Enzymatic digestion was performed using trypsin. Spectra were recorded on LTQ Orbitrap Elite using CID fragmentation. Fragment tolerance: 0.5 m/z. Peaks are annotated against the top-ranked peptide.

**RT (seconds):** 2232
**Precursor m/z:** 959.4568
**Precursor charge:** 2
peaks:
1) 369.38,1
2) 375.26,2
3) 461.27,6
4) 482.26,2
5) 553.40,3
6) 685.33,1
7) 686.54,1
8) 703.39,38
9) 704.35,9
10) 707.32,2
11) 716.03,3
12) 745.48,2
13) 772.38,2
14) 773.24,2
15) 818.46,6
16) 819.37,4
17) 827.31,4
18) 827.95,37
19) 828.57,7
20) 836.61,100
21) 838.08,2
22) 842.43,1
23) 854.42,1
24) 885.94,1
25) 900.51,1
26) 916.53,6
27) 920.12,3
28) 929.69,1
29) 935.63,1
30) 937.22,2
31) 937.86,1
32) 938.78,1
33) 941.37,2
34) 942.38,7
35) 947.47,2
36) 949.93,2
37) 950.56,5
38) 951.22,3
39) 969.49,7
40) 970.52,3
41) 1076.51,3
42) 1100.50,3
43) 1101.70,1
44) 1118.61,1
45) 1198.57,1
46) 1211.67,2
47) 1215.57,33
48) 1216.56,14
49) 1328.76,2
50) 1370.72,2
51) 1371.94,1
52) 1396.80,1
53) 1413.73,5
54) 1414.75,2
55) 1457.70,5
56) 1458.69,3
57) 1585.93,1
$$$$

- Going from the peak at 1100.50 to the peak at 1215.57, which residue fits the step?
  Delta = 115.07; match: aspartate (D) (residue mass 115.03).

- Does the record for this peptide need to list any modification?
  No modification to report.

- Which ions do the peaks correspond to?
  [(836.61, "y14++"), (703.39, "y6"), (1215.57, "b10"), (1216.56, "b10 iso1"), (704.35, "y6 iso1"), (461.27, "y4"), (818.46, "y7"), (1457.70, "b12"), (1413.73, "y12-NH3"), (950.56, "prec-H2O++"), (819.37, "y7 iso1"), (1100.50, "b9"), (716.03, "y12++"), (1076.51, "y9"), (1458.69, "b12 iso1"), (1414.75, "y12-NH3 iso1"), (1101.70, "b9 iso1")]

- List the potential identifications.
  1. MDQLPTREEDIEQASR - 0.99

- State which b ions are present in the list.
  b9, b10 and b12.

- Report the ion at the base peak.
  The ion at m/z 836.61 is y14++, corresponding to the last 14 residues (QLPTREEDIEQASR), charge 2+.

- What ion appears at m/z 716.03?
  The ion at m/z 716.03 is y12++, corresponding to the last 12 residues (PTREEDIEQASR), charge 2+.

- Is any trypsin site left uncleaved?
  Yes; the enzyme missed 1, after R7.